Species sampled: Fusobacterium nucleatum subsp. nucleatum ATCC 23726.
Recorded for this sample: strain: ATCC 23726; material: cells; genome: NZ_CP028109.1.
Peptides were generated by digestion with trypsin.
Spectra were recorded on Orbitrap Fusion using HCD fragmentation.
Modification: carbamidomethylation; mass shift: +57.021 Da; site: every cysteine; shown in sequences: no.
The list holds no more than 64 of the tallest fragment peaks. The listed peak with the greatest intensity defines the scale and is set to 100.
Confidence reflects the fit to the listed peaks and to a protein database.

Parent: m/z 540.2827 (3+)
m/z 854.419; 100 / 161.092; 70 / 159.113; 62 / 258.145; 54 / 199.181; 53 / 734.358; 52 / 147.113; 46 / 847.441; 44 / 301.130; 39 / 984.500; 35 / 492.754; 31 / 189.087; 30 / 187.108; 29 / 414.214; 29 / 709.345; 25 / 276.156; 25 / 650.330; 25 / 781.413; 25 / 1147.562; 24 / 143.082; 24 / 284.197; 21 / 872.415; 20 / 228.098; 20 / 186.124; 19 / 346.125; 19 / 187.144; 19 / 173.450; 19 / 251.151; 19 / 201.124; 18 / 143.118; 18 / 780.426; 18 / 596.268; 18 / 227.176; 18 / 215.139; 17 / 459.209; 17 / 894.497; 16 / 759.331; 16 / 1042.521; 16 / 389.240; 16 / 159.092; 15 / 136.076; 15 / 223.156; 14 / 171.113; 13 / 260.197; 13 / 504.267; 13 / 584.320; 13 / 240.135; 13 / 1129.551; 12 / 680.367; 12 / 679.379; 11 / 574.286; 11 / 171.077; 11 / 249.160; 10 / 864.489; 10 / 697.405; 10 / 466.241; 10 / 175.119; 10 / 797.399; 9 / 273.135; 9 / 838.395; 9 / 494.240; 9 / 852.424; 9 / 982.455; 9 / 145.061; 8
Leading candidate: TSGIIYHITEDIEK
ID confidence: confident
Mods: none
Chemical formula: C72H115N17O25
Theoretical neutral mass: 1617.8250 Da
Precursor error: +0.8 ppm
Cleavages seen: 9 of 13
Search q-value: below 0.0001
From protein: Translation initiation factor IF-2 (infB, Q8R5Z1)
Marked peaks:
m/z 854.419; 100 n/a / 161.092; 70 a2 / 159.113; 62 n/a / 258.145; 54 y2-H2O / 199.181; 53 n/a / 734.358; 52 y6 / 147.113; 46 y1 / 847.441; 44 y7 / 301.130; 39 n/a / 984.500; 35 y8 / 492.754; 31 y8++ / 189.087; 30 b2 / 187.108; 29 n/a / 414.214; 29 int(IYH) / 709.345; 25 n/a / 276.156; 25 y2 / 650.330; 25 n/a / 781.413; 25 n/a / 1147.562; 24 y9 / 143.082; 24 n/a / 284.197; 21 n/a / 872.415; 20 n/a / 228.098; 20 b3-H2O / 186.124; 19 n/a / 346.125; 19 int(TED) / 187.144; 19 n/a / 173.450; 19 n/a / 251.151; 19 n/a / 201.124; 18 n/a / 143.118; 18 n/a / 780.426; 18 n/a / 596.268; 18 n/a / 227.176; 18 n/a / 215.139; 17 n/a / 459.209; 17 int(ITED) / 894.497; 16 n/a / 759.331; 16 n/a / 1042.521; 16 n/a / 389.240; 16 y3 / 159.092; 15 n/a / 136.076; 15 imm Y / 223.156; 14 n/a / 171.113; 13 n/a / 260.197; 13 n/a / 504.267; 13 y4 / 584.320; 13 n/a / 240.135; 13 n/a / 1129.551; 12 y9-H2O / 680.367; 12 n/a / 679.379; 11 n/a / 574.286; 11 y9++ / 171.077; 11 b2-H2O / 249.160; 10 n/a / 864.489; 10 n/a / 697.405; 10 n/a / 466.241; 10 n/a / 175.119; 10 n/a / 797.399; 9 n/a / 273.135; 9 n/a / 838.395; 9 n/a / 494.240; 9 n/a / 852.424; 9 n/a / 982.455; 9 n/a / 145.061; 8 n/a
Likely also present: LIGFGVTMSR (2+), giving y1 175.119, b2 227.176, b3 284.197, y4 494.240, y6 650.330, y7 797.399, y8 854.419